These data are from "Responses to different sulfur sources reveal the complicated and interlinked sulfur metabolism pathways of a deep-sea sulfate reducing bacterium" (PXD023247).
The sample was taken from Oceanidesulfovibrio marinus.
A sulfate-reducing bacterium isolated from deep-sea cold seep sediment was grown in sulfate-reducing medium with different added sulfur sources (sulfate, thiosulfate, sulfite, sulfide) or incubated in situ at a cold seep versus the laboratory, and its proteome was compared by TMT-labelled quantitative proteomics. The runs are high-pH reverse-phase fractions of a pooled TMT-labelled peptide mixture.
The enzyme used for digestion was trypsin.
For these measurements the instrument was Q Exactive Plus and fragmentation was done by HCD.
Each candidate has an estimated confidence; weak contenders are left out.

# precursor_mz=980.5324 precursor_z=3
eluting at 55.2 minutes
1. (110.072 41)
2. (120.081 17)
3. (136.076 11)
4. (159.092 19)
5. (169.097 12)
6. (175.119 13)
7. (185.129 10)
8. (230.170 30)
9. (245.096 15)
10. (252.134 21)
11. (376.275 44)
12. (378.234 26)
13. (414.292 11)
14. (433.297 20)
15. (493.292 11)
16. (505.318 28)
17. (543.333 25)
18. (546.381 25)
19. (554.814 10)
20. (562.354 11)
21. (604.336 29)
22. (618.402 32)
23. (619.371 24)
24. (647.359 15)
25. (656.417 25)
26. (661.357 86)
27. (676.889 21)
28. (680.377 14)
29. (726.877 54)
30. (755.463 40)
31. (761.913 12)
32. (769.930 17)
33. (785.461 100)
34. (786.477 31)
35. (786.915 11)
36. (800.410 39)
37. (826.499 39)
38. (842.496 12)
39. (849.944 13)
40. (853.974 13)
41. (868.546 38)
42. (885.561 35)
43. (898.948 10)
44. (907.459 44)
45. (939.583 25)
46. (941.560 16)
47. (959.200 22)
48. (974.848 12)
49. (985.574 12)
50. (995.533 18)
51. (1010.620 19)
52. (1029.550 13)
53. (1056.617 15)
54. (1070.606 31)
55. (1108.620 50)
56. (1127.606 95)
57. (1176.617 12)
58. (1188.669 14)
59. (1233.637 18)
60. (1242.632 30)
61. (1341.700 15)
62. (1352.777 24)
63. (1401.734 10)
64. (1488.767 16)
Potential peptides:
1) [TMT6plex]-ALEIEPM[Oxidation]FGPAWN[Deamidated]NLALAHLEK[TMT6plex]	0.60
2) [TMT6plex]-ALEIEPM[Oxidation]FGPAWNN[Deamidated]LALAHLEK[TMT6plex]	0.35
Source protein: Tetratricopeptide repeat protein (DQK91_19610, A0A6P1ZFD9)
Protein positions: 154-175
Fragment assignments, assuming the first: 376.275 = y_1; 505.318 = y_2; 618.402 = y_3; 755.463 = y_4; 378.234 = y_4++; 826.499 = y_5; 939.583 = y_6; 1010.620 = y_7; 562.354 = y_8++; 619.371 = y_9++; 1352.777 = y_10; 676.889 = y_10++; 769.930 = y_11++; 853.974 = y_13++; 414.292 = b_2; 543.333 = b_3; 656.417 = b_4; 785.461 = b_5; 1029.550 = b_7; 1176.617 = b_8; 1233.637 = b_9; 1401.734 = b_11; 959.200 = parent-CH4SO+++; 974.848 = parent-NH3+++; 169.097 = internal PA; 185.129 = internal LA; 245.096 = internal PM[Oxidation]; 110.072 = H immonium; 120.081 = F immonium; 159.092 = W immonium; 230.170 = cleaved tag